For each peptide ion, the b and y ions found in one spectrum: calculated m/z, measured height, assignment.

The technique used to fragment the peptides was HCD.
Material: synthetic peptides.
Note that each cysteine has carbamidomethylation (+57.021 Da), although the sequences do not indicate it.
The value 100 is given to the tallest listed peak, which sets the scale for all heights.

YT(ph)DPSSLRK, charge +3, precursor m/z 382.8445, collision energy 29
344.211/100 = y6++,590.362/51 = y5,
687.415/39 = y6,503.330/36 = y4,
416.298/9 = y3,147.113/6 = y1,
303.214/4 = y2,401.725/4 = y7++,
460.112/4 = b3,802.442/3 = y7,
295.685/2 = y5++,252.169/1 = y4++

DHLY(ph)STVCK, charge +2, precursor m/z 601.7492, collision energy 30
253.093/100 = b2,307.143/72 = y2,
950.405/64 = y7,837.321/47 = y6,
544.236/40 = y8++,366.177/30 = b3,
147.113/24 = y1,609.207/17 = b4,
896.355/15 = b7,594.292/12 = y5,
797.287/12 = b6,406.212/9 = y3,
1056.386/7 = b8,696.239/5 = b5,
507.260/4 = y4,475.706/1 = y7++

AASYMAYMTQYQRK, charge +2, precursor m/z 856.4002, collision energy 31
1188.583/100 = y9,1117.546/89 = y8,
954.483/76 = y7,823.442/57 = y6,
1319.624/43 = y10,785.363/38 = y12++,
230.114/24 = b3,660.315/22 = y10++,
722.394/22 = y5,594.336/19 = y4,
594.795/19 = y9++,741.847/19 = y11++,
524.217/16 = b5,143.081/14 = b2,
595.254/14 = b6,303.214/11 = y2,
393.177/11 = b4,431.272/11 = y3,
559.277/8 = y8++,758.318/8 = b7,
820.882/8 = y13++,1482.687/5 = y11,
1569.719/3 = y12

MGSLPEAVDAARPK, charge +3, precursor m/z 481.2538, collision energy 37
657.368/100 = y6,542.341/57 = y5,
827.473/53 = y8,527.288/35 = y10++,
756.436/35 = y7,1053.569/34 = y10,
956.516/27 = y9,276.101/20 = b3,
471.304/16 = y4,189.069/15 = b2,
244.166/12 = y2,389.185/5 = b4,
400.267/5 = y3,147.113/4 = y1,
271.674/4 = y5++,615.281/4 = b6,
329.188/3 = y6++,486.238/1 = b5,
686.318/1 = b7

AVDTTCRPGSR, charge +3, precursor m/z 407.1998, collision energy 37
416.225/100 = y4,525.243/90 = y9++,
467.730/88 = y8++,175.119/30 = y1,
171.113/22 = b2,366.682/9 = y6++,
574.777/9 = y10++,286.667/5 = y5++,
319.172/5 = y3,732.357/4 = y6,
262.151/3 = y2,208.616/2 = y4++,
286.140/2 = b3

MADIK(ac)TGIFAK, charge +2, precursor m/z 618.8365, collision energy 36
318.112/100 = b3,636.372/78 = y6,
806.477/72 = y7,365.218/58 = y3,
535.324/40 = y5,203.085/39 = b2,
218.150/28 = y2,1034.588/28 = y9,
147.113/21 = y1,919.561/19 = y8,
1105.625/15 = y10,478.302/10 = y4,
403.742/8 = y7++,460.284/5 = y8++,
431.196/3 = b4,601.301/2 = b5,
759.371/1 = b7